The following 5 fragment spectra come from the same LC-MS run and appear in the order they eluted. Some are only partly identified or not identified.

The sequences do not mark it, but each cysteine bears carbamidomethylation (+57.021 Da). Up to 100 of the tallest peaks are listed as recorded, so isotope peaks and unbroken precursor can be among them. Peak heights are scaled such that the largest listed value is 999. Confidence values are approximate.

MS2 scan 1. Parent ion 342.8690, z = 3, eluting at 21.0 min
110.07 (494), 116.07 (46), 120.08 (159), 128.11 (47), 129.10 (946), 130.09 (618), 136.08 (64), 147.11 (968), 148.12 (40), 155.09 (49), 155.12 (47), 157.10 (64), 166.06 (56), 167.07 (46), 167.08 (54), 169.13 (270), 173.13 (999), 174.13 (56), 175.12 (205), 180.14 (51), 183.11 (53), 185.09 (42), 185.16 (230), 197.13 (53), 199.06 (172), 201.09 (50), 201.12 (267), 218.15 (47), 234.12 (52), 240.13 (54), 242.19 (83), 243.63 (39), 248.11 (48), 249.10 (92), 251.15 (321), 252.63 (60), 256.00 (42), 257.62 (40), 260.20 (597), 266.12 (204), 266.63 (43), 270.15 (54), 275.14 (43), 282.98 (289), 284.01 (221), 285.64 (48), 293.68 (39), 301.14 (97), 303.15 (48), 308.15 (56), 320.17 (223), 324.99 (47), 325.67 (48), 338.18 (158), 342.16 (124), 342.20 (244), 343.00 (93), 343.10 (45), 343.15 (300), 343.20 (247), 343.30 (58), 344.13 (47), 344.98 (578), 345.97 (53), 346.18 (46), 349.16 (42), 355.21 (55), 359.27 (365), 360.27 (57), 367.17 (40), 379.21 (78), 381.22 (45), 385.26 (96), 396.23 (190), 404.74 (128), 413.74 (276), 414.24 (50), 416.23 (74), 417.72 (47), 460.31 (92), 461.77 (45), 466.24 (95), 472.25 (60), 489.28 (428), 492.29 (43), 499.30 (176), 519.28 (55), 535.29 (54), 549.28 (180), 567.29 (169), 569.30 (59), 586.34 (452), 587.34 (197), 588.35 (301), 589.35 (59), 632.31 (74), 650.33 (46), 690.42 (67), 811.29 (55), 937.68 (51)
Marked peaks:
mz,ion
147.11,y1 +K
260.20,y2 +I
359.27,y3 +V
180.14,y3++
460.31,y4 +T
413.74,y7++ +HQT
201.12,b2 +SL
338.18,b3 +H
466.24,b4 +Q
567.29,b5 +T
129.10,y1-H2O
130.09,y1-NH3
242.19,y2-H2O
404.74,y7-H2O++
461.77,y8-NH3++
183.11,b2-H2O
320.17,b3-H2O
549.28,b5-H2O
275.14,b5-H2O++
650.33,b6-H2O
325.67,b6-H2O++
173.13,a2
251.15,int LH
266.12,int HQ
349.16,int HQT-H2O
367.17,int HQT
379.21,int LHQ
110.07,H immonium
148.12,y1 isotope
174.13,a2 isotope
360.27,y3 isotope
414.24,y7++ isotope
Best match: SLHQTTVIK
Est. probability: 99%
Backbone bonds with an ion: 7 of 8
Source protein: H2.0-like homeobox protein (HLX, Q14774)
Protein positions: 400-408
Order not shown by the fragments: S1-L2

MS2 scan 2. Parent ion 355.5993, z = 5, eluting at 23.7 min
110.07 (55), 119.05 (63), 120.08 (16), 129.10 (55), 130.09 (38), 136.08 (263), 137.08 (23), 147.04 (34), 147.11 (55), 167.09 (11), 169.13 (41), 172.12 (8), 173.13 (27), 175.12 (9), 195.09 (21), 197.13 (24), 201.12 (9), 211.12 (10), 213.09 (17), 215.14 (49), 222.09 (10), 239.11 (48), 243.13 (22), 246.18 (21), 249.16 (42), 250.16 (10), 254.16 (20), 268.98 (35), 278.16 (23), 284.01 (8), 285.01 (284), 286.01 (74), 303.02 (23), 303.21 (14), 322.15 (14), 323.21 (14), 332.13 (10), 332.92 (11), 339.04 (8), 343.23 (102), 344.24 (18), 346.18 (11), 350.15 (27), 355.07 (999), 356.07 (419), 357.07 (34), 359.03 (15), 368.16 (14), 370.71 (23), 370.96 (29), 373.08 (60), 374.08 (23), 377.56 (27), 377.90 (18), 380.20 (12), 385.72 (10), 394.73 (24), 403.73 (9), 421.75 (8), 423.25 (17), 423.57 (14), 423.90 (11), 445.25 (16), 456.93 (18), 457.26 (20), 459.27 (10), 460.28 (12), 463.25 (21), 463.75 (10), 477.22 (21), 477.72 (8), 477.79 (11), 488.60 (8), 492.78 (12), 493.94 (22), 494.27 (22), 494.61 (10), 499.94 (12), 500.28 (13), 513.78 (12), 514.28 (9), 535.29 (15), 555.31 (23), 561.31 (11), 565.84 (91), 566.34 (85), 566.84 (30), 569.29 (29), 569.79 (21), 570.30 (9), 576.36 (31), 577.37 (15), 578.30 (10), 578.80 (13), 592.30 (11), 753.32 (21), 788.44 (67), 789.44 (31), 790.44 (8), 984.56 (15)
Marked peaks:
mz,ion
147.11,y1 +K
246.18,y2 +V
343.23,y3 +P
172.12,y3++
555.31,y5 +PD
278.16,y5++
565.84,y10++
377.56,y10+++
423.25,y11+++ +H
456.93,y12+++ +T
499.94,y13+++ +E
129.10,y1-H2O
130.09,y1-NH3
249.16,a2
323.21,int PPK
350.15,int ETH-H2O
368.16,int ETH
535.29,int PPKPD
576.36,int PRPPK
110.07,H immonium
136.08,Y immonium
137.08,Y immonium isotope
250.16,a2 isotope
344.24,y3 isotope
377.90,y10+++ isotope
457.26,y12+++ isotope
500.28,y13+++ isotope
566.34,y10++ isotope
566.84,y10++ 2nd isotope
Best match: YLETHPRPPKPDPVK
Est. probability: 99%
Backbone bonds with an ion: 8 of 14
Source protein: Metastasis-associated protein MTA1 (MTA1, Q13330)
Protein positions: 540-554
Order not shown by the fragments: Y1-L2, P6-K10, P11-D12

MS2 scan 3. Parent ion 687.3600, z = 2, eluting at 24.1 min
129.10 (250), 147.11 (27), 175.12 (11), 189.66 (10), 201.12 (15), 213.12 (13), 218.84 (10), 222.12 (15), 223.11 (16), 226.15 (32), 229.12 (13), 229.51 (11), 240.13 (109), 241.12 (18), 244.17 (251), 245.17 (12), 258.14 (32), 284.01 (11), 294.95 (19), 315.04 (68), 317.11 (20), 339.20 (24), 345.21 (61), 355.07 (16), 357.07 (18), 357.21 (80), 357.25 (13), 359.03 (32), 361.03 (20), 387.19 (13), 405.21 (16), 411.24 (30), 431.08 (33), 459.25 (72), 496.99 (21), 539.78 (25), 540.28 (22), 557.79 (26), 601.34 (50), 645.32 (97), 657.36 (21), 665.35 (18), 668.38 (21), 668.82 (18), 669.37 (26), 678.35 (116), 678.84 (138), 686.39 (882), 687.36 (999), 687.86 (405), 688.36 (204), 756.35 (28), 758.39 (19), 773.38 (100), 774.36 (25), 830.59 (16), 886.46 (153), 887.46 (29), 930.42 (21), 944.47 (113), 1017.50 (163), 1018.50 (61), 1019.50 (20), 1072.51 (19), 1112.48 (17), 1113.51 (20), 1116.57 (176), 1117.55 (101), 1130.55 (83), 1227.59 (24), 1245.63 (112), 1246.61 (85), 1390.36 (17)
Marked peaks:
mz,ion
147.11,y1 +K
244.17,y2 +P
345.21,y3 +T
645.32,y6 +NGE
773.38,y7 +Q
387.19,y7++
886.46,y8 +L
1017.50,y9 +M
1116.57,y10 +V
258.14,b2 +KE
357.21,b3 +V
601.34,b5 +ML
1130.55,b10
1227.59,b11 +P
129.10,y1-H2O
226.15,y2-H2O
756.35,y7-NH3
240.13,b2-H2O
241.12,b2-NH3
339.20,b3-H2O
678.35,p-H2O++
678.84,p-NH3++
687.36,p++
201.12,int EV-CO
229.12,int EV
245.17,y2 isotope
687.86,p++ isotope
688.36,p++ 2nd isotope
1018.50,y9 isotope
1019.50,y9 2nd isotope
Best match: KEVMLQNGETPK
Est. probability: 99%
Backbone bonds with an ion: 8 of 11
Source protein: Chromodomain-helicase-DNA-binding protein 4 (CHD4, Q14839)
Protein positions: 1670-1681
Order not shown by the fragments: K1-E2, N7-E9

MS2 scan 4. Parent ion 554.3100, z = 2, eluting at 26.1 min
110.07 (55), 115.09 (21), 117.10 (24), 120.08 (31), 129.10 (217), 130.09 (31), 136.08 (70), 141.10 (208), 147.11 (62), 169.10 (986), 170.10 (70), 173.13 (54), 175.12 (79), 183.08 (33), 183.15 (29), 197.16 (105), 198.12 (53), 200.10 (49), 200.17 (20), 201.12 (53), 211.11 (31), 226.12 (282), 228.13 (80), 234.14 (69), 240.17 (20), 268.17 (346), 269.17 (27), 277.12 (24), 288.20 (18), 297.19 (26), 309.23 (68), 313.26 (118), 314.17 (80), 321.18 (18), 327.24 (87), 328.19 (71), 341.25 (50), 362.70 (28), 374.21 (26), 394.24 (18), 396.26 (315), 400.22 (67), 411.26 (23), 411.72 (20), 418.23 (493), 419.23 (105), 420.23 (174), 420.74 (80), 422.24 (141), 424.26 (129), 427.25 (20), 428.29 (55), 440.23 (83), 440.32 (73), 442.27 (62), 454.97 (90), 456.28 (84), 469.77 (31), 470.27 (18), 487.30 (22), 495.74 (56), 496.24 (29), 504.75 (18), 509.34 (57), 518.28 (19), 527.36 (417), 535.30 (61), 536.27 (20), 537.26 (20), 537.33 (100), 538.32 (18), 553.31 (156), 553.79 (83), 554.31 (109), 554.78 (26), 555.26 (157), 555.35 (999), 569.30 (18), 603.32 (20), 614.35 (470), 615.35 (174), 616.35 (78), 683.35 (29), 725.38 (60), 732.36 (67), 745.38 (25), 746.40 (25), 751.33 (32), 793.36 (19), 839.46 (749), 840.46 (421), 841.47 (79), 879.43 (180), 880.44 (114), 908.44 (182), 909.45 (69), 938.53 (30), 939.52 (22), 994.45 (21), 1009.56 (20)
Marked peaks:
mz,ion
147.11,y1 +K
234.14,y2 +S
321.18,y3 +S
418.23,y4 +P
614.35,y6 +PV
839.46,y8 +PQ
420.23,y8++
938.53,y9 +V
469.77,y9++
1009.56,y10 +A
169.10,b2 +PA
268.17,b3 +V
129.10,y1-H2O
130.09,y1-NH3
400.22,y4-H2O
725.38,y7-NH3
362.70,y7-H2O++
411.72,y8-NH3++
141.10,a2
240.17,a3
198.12,int PQ-CO
226.12,int PQ
422.24,int VPQP
170.10,b2 isotope
269.17,b3 isotope
419.23,y4 isotope
420.74,y8++ isotope
470.27,y9++ isotope
615.35,y6 isotope
840.46,y8 isotope
841.47,y8 2nd isotope
939.52,y9 isotope
Best match: PAVPQPVPSSK with an M+1 precursor
Est. probability: 90%
Backbone bonds with an ion: 8 of 10
Source protein: Polycomb group RING finger protein 6 (PCGF6, Q9BYE7)
Protein positions: 224-234
Order not shown by the fragments: P4-Q5, P6-V7

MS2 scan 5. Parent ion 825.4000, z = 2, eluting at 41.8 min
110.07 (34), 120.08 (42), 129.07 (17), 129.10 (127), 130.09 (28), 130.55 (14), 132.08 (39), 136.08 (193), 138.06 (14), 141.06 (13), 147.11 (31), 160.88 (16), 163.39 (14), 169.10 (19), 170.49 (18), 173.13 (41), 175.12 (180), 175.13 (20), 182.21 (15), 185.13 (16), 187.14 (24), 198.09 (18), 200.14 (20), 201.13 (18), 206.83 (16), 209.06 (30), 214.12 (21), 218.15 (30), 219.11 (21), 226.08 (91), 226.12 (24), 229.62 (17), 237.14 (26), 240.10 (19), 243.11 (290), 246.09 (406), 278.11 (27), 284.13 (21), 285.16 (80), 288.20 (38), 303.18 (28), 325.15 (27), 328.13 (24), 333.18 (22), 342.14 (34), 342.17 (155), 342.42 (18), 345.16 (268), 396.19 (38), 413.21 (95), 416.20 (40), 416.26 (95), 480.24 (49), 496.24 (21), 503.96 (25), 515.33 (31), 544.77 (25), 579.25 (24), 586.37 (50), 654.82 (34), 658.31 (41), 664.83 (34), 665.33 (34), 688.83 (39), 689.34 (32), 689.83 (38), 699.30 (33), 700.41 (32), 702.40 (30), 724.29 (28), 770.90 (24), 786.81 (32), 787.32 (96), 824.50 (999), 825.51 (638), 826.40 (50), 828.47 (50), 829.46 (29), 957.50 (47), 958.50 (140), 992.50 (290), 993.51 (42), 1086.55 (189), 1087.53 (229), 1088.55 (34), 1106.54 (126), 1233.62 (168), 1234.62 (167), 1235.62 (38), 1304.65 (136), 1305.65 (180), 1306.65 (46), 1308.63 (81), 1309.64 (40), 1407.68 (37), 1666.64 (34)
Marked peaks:
mz,ion
175.12,y1 +R
303.18,y2 +Q
416.26,y3 +L
515.33,y4 +V
586.37,y5 +A
700.41,y6 +N
828.47,y7 +Q
957.50,y8 +E
1086.55,y9 +E
1233.62,y10 +F
1304.65,y11 +A
246.09,b2 +MN
345.16,b3 +V
416.20,b4 +A
328.13,b3-NH3
285.16,int NVA
413.21,int QNAV
120.08,F immonium
1234.62,y10 isotope
1235.62,y10 2nd isotope
1305.65,y11 isotope
1306.65,y11 2nd isotope
Best match: MNVAFEEQNAVLQR with an M+1 precursor
Est. probability: 45%
Not ruled out: MNVAFEEQ[Deamidated]NAVLQR (40%)
Source protein: SWI/SNF-related matrix-associated actin-dependent regulator of chromatin subfamily E member 1-related (HMG20B, Q9P0W2)
Protein positions: 209-222

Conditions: Sample origin: Homo sapiens. Proteolytic enzyme: trypsin. Precursor fragmentation: HCD.